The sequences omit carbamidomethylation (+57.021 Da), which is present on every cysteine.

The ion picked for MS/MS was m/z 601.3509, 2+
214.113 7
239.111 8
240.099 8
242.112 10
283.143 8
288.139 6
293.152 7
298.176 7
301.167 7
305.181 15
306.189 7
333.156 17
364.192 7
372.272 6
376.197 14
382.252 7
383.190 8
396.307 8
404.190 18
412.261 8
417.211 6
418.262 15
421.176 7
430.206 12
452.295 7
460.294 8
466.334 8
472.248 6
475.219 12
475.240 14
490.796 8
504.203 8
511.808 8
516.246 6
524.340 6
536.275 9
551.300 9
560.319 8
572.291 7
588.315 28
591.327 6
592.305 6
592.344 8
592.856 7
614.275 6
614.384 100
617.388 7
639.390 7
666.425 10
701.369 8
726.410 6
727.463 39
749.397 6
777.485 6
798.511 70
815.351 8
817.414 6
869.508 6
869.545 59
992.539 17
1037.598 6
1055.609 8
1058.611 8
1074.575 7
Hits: {"FGQAAIPVITGK": 0.50, "FGQAALPVITGK": 0.50}
These differ only by I and L, which have the same mass.
Ion assignments (best match): 305.181: y(3), 333.156: b(3), 376.197: a(4), 404.190: b(4), 418.262: y(4), 490.796: y(10)-NH3²⁺, 560.319: a(6), 588.315: b(6), 592.344: precursor-H2O²⁺, 614.384: y(6), 727.463: y(7), 798.511: y(8), 869.545: y(9), 1037.598: b(11)-H2O, 1055.609: b(11)

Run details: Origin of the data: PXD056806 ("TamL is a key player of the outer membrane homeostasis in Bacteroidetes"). organism=Flavobacterium johnsoniae. Sample details: medium: CYE medium. The peptides come from proteins digested with trypsin. Tandem mass spectra were obtained on timsTOF Pro.